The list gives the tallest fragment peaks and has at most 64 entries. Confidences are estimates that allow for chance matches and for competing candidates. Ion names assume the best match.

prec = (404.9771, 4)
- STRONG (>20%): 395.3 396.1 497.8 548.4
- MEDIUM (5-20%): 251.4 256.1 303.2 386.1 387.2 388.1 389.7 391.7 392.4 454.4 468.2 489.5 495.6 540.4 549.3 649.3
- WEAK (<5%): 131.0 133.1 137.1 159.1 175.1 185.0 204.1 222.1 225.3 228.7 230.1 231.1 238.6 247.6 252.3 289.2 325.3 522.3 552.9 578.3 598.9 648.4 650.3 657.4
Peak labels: y_4 (392.4), y_7^2 +LHQ (386.1), y_8^2 +H (454.4), y_9^2 +S (497.8), y_10^2 +T (548.4), y_11^2 +T (598.9), b_5 (522.3), b_12^2 (649.3), b_3-H2O (289.2)
Best candidate: R(+6.02)GSNTTSHLHQAVAK(+4.03)
Confidence: 0.99
Other contenders: -
Modified residues: a heavy SILAC label on R1 and a SILAC label on K15 | Monoisotopic mass: 1615.8788 Da | Explained intensity: 27% | From protein: Cytochrome b-c1 complex subunit 2, mitochondrial (UQCRC2, P22695) | Measured neutral mass: 1615.879 Da

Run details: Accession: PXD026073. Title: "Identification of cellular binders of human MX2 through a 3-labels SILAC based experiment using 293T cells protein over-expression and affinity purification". Organism(s): Homo sapiens. Experimental condition: strain: 293T; material: cell lysate; extract: streptavidin affinity purification. Enzyme used for proteolysis: trypsin. Analysis was carried out on LTQ Orbitrap Velos. Fragments were measured at unit resolution, so match them within 0.5 m/z.